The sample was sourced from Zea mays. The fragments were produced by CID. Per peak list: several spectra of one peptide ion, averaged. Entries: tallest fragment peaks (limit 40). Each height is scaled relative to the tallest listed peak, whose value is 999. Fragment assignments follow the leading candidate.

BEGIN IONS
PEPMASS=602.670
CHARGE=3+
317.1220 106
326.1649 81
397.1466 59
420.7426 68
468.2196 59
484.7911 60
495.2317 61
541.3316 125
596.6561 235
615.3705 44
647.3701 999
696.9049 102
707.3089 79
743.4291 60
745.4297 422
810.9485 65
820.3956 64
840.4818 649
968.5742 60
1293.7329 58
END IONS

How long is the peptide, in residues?
16 residues in total.

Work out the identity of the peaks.
615.37 (y5), 743.43 (y6 +Q), 840.48 (y7 +P), 420.74 (y7(2+)), 968.57 (y8 +K), 484.79 (y8(2+)), 541.33 (y9(2+) +L), 1293.73 (y11 +PD), 647.37 (y11(2+)), 696.90 (y12(2+) +V), 745.43 (y13(2+) +P), 810.95 (y14(2+) +M), 317.12 (b3 +QGM), 397.15 (b4-NH3), 495.23 (b5-H2O), 707.31 (b7-H2O), 820.40 (b8-H2O), 596.66 (precursor-H2O(3+)), 326.16 (internal PDL)

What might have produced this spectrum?
#1 QGMPVPDLKPQEVLVR - 0.99

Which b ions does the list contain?
b3.